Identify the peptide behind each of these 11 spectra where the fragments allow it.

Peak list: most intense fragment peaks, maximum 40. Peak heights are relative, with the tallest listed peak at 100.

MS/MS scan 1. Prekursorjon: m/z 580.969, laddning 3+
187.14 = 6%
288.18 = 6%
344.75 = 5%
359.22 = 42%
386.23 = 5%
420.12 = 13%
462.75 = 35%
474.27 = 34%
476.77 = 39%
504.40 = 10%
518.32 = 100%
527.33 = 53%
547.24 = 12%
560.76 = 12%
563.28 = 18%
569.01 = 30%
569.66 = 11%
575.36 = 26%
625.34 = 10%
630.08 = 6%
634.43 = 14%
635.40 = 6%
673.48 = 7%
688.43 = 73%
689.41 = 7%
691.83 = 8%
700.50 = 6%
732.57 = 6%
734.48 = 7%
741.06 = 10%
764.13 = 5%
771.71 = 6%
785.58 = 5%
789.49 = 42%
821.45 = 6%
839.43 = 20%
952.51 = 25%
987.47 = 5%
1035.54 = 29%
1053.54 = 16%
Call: [+26.0157]-FEIHGDNLTITDAIR
Certainty: 0.50
Runners-up: -
Peak labels: 518.32: b(9)-H2O^2 | 688.43: y(6) | 527.33: b(9)^2 | 789.49: y(7) | 359.22: y(3) | 476.77: b(8)^2 | 474.27: y(4) | 1035.54: b(9)-H2O | 575.36: y(5) | 952.51: b(8) | 839.43: b(7) | 1053.54: b(9) | 634.43: b(11)^2 | 420.12: b(7)^2 | 625.34: b(11)-H2O^2 | 691.83: b(12)^2 | 689.41: y(6) M+1 | 821.45: b(7)-H2O | 386.23: y(7)-H2O^2 | 344.75: y(6)^2

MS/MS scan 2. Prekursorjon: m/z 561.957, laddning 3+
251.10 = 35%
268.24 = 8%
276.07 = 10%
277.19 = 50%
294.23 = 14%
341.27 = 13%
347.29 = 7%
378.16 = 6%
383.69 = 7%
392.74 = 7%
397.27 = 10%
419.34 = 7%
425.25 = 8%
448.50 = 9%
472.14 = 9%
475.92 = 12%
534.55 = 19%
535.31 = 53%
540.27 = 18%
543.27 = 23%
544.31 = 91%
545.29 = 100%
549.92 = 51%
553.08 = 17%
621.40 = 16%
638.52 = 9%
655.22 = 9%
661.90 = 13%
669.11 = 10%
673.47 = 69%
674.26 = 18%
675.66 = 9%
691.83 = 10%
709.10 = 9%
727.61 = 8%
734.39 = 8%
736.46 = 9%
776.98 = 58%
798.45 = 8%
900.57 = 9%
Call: ETPVEVEFDQIEK[+8.0142]L
Certainty: 0.99
Runners-up: -
Peak labels: 776.98: b(13)^2 | 621.40: y(5)-NH3 | 397.27: y(3) | 655.22: b(6) | 736.46: y(6)-NH3 | 709.10: b(12)^2 | 638.52: y(5) | 900.57: y(7) | 268.24: y(2) | 727.61: y(12)^2 | 383.69: b(7)-H2O^2 | 392.74: b(7)^2

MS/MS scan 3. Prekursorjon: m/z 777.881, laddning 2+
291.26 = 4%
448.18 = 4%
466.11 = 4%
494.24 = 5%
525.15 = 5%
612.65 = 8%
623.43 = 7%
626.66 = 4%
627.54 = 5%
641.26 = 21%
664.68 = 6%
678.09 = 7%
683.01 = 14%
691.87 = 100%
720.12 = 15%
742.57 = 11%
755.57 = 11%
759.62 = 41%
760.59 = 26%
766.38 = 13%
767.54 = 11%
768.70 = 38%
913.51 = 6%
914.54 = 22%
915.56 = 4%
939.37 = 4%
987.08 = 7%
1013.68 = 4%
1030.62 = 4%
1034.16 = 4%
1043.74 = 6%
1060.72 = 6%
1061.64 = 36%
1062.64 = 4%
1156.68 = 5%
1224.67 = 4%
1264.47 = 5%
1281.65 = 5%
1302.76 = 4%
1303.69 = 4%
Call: GDTGYFFNQAYK[+8.0142]K[+8.0142]
Certainty: 0.99
Runners-up: -
Peak labels: 691.87: y(11)^2 | 768.70: prec-H2O^2 | 1061.64: y(8) | 914.54: y(7) | 641.26: b(6) | 683.01: y(11)-H2O^2 | 612.65: y(9)^2 | 623.43: b(6)-H2O | 525.15: y(4) | 1264.47: b(11) | 494.24: b(5) | 1281.65: y(10) | 1030.62: b(9) | 1062.64: y(8) M+1 | 466.11: a(5) | 915.56: y(7) M+1 | 1224.67: y(9) | 291.26: y(2)

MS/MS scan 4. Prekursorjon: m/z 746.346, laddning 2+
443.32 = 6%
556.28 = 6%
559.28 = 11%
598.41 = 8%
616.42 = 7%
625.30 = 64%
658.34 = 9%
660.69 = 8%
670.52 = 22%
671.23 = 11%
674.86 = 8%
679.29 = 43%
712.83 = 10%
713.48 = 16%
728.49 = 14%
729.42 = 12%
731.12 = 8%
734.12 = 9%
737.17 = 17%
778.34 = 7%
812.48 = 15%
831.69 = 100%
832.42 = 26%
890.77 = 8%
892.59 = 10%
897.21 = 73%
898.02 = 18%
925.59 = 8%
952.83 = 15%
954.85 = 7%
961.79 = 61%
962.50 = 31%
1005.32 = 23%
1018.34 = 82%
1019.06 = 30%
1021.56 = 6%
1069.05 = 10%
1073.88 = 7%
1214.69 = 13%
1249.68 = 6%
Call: ELPMEYAVEMNR[+10.0083]
Certainty: 0.75
Runners-up: -
Peak labels: 625.30: y(10)^2 | 737.17: prec-H2O^2 | 559.28: y(4) | 892.59: y(7) | 658.34: y(5) | 616.42: y(10)-H2O^2 | 1249.68: y(10) | 1021.56: y(8) | 443.32: a(4)

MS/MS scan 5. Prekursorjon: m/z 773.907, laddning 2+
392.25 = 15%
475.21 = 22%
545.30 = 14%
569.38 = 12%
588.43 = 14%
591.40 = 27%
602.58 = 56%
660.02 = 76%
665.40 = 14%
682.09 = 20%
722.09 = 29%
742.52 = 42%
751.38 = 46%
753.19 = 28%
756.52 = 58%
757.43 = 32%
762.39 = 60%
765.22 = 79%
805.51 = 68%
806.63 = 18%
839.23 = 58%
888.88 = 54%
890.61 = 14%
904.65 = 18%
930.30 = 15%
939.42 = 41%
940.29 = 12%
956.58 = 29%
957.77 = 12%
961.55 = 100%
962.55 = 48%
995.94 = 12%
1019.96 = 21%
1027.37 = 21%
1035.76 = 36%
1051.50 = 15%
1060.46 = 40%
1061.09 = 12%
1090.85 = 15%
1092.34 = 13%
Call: IDDNKGVTLAQASSK
Certainty: 0.99
Runners-up: -
Peak labels: 961.55: y(10) | 765.22: prec-H2O^2 | 660.02: y(13)^2 | 805.51: y(8) | 602.58: y(12)^2 | 962.55: y(10) M+1 | 742.52: b(7) | 956.58: b(9) | 591.40: y(6) | 904.65: y(9) | 806.63: y(8) M+1 | 392.25: y(4) | 545.30: y(11)^2 | 957.77: b(9) M+1 | 569.38: b(5)-NH3

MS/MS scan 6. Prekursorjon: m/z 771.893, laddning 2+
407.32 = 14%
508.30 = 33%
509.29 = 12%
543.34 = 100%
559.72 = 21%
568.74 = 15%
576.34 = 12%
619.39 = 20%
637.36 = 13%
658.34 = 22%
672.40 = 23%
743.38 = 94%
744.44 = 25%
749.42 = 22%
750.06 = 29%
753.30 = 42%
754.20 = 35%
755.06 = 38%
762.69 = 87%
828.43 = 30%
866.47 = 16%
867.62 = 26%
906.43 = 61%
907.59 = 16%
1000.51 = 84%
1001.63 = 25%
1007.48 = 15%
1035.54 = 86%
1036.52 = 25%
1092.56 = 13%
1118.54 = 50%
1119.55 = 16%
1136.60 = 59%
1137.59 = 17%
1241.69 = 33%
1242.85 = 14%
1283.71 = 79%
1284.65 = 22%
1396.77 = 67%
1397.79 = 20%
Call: [+57.0215]-RITDEAYETFLK
Certainty: 0.40
Runners-up: RITD[+57.0215]EAYETFLK 0.15
Peak labels (first sequence): 543.34: b(4) | 743.38: b(6) | 762.69: prec-H2O^2 | 1035.54: b(8) | 1000.51: y(8) | 1283.71: b(10) | 1396.77: b(11) | 906.43: b(7) | 1136.60: b(9) | 1118.54: b(9)-H2O | 508.30: y(4) | 1001.63: y(8) M+1 | 744.44: b(6) M+1 | 1036.52: b(8) M+1 | 672.40: b(5) | 1284.65: b(10) M+1 | 1397.79: b(11) M+1 | 619.39: y(5)-H2O | 1137.59: b(9) M+1 | 907.59: b(7) M+1 | 407.32: y(3) | 637.36: y(5) | 509.29: y(4) M+1

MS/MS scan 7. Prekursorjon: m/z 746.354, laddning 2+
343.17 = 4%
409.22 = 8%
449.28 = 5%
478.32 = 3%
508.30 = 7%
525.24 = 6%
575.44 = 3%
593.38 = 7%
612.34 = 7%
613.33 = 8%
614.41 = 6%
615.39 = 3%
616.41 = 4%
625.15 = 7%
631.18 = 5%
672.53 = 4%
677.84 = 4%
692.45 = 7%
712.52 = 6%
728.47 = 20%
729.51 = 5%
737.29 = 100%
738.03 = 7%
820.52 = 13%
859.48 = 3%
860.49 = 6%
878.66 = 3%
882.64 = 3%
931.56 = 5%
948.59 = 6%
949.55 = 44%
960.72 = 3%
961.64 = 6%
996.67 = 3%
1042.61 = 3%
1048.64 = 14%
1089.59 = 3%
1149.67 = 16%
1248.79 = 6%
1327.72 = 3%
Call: QDVTVEQVN[+0.9840]EAMK
Certainty: 0.98
Runners-up: -
Peak labels: 737.29: prec-H2O^2 | 949.55: y(8) | 1149.67: y(10) | 1048.64: y(9) | 820.52: y(7) | 692.45: y(6) | 625.15: y(11)^2 | 593.38: y(5) | 1248.79: y(11) | 931.56: y(8)-H2O | 672.53: b(6) | 343.17: b(3) | 478.32: y(4) | 996.67: b(9)-H2O | 882.64: b(8)-NH3 | 1327.72: b(12)-H2O

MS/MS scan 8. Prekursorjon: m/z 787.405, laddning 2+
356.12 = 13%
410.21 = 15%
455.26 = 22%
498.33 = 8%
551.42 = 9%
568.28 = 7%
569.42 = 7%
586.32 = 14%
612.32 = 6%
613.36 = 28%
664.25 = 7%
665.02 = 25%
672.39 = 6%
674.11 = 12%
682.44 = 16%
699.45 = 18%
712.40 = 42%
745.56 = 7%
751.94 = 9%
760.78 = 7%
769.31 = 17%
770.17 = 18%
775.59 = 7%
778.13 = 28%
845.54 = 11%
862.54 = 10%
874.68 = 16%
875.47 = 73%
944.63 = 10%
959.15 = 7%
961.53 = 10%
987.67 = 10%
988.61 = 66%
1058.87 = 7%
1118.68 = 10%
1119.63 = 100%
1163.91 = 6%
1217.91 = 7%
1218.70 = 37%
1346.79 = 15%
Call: LNQVMLYVDDVEK[+8.0142]
Certainty: 0.99
Runners-up: -
Peak labels: 1119.63: y(9) | 875.47: y(7) | 988.61: y(8) | 712.40: y(6) | 1218.70: y(10) | 613.36: y(5) | 665.02: y(11)-H2O^2 | 455.26: b(4) | 699.45: b(6) | 682.44: b(6)-NH3 | 1346.79: y(11) | 586.32: b(5) | 356.12: b(3) | 674.11: y(11)^2 | 845.54: b(7)-NH3 | 961.53: b(8) | 862.54: b(7) | 944.63: b(8)-NH3 | 551.42: y(9)-H2O^2 | 498.33: y(4) | 569.42: b(5)-NH3 | 568.28: b(5)-H2O

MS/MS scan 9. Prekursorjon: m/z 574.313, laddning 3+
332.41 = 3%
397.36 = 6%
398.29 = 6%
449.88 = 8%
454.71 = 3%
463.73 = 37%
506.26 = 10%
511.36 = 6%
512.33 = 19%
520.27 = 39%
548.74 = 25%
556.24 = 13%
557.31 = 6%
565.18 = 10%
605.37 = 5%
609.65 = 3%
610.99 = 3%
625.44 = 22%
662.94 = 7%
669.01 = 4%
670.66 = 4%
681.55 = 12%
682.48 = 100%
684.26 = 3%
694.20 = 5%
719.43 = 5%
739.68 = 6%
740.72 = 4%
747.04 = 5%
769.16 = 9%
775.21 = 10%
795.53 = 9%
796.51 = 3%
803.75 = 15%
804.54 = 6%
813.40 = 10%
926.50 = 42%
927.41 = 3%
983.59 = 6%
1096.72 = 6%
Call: DFNHAVEIIGIDIVR[+10.0083]
Certainty: 0.99
Runners-up: -
Peak labels: 682.48: y(6) | 926.50: b(8) | 520.27: b(9)^2 | 463.73: b(8)^2 | 548.74: b(10)^2 | 625.44: y(5) | 512.33: y(4) | 803.75: y(14)^2 | 813.40: b(7) | 795.53: y(7) | 769.16: b(14)^2 | 662.94: b(12)^2 | 1096.72: b(10) | 397.36: y(3) | 605.37: b(11)^2 | 719.43: b(13)^2 | 684.26: b(6) | 927.41: b(8) M+1 | 796.51: y(7) M+1

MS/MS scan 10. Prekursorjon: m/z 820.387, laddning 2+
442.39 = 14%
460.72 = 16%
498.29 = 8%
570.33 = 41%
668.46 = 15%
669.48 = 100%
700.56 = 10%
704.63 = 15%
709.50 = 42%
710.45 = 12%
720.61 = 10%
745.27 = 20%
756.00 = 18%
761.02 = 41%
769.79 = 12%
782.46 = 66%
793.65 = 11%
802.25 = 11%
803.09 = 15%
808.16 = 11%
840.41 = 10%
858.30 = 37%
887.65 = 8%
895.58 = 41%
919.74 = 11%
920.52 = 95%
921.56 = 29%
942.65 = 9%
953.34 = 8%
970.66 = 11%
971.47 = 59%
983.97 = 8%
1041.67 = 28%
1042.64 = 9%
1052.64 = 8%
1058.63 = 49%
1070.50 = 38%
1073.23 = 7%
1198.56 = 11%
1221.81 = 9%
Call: DMDGYYLIVQQER[+10.0083]
Certainty: 0.99
Runners-up: -
Peak labels: 669.48: y(5) | 782.46: y(6) | 971.47: b(8) | 1058.63: y(8) | 895.58: y(7) | 570.33: y(4) | 1070.50: b(9) | 858.30: b(7) | 1041.67: y(8)-NH3 | 745.27: b(6) | 442.39: y(3) | 1198.56: b(10) | 840.41: b(7)-H2O | 1221.81: y(9) | 1042.64: y(8)-NH3 M+1

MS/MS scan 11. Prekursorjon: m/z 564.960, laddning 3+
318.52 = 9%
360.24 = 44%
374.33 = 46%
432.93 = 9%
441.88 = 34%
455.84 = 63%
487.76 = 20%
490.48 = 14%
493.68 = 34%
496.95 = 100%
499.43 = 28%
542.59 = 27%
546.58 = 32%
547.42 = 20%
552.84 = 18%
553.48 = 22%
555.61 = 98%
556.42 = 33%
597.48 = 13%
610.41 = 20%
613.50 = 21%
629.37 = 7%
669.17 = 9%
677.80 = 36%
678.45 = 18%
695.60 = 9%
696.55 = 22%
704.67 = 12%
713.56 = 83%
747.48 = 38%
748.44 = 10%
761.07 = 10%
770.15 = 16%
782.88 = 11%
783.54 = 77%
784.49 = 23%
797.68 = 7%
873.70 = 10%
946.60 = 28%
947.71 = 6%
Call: VDR[+10.0083]TQHYSVEEAIK[+8.0142]
Certainty: 0.99
Runners-up: -
Peak labels: 713.56: b(12)^2 | 783.54: y(7) | 455.84: b(7)^2 | 374.33: b(6)^2 | 747.48: b(6) | 677.80: b(11)^2 | 493.68: y(12)^3 | 499.43: b(8)^2 | 946.60: y(8) | 542.59: y(9)^2 | 784.49: y(7) M+1 | 696.55: y(6) | 613.50: b(10)^2 | 610.41: b(5) | 770.15: b(13)^2 | 490.48: b(8)-H2O^2 | 597.48: y(5) | 748.44: b(6) M+1 | 761.07: b(13)-H2O^2 | 797.68: y(13)^2 | 947.71: y(8) M+1

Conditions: Species of origin: Staphylococcus aureus subsp. aureus str. Newman. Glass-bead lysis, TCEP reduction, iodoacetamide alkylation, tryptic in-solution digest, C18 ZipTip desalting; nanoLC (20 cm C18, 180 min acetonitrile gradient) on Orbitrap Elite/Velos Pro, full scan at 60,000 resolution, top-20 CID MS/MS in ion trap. Digestion protease: trypsin. Fragment tolerance: 0.5 m/z.